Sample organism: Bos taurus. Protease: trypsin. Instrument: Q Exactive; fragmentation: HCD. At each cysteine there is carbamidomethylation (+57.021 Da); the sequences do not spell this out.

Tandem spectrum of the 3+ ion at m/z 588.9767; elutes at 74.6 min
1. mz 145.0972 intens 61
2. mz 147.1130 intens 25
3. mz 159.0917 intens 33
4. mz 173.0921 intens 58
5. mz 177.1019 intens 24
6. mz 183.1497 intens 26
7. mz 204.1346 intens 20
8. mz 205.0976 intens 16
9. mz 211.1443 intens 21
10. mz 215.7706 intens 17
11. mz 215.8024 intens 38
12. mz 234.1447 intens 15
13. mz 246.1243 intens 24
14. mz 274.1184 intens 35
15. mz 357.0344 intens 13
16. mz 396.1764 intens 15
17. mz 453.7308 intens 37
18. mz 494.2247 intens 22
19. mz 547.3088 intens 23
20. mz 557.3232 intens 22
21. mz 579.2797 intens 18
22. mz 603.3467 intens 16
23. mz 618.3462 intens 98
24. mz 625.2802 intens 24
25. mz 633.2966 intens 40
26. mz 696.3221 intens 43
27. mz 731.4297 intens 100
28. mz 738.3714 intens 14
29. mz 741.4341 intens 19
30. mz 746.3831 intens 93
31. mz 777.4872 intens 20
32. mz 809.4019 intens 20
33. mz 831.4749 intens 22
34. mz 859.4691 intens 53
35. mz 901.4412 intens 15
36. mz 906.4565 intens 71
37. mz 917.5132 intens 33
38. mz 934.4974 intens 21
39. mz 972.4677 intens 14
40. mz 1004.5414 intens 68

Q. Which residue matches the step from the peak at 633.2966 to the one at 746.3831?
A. The gap comes to 113.0865. The residue that fits is leucine or isoleucine (L/I), residue mass 113.0841.

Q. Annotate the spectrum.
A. y1 = 147.1130 | y8^2 = 453.7308 | y5 = 625.2802 | b5 = 633.2966 | y6 = 696.3221 | b6 = 746.3831 | y7 = 809.4019 | a7 = 831.4749 | b7 = 859.4691 | y8 = 906.4565

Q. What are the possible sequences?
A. FAREEIIPLAAEYDK
Match confidence: almost certain, 99%

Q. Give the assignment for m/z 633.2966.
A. mz=633.2966; ion=b5; description=the first 5 residues (FAREE), charge 1+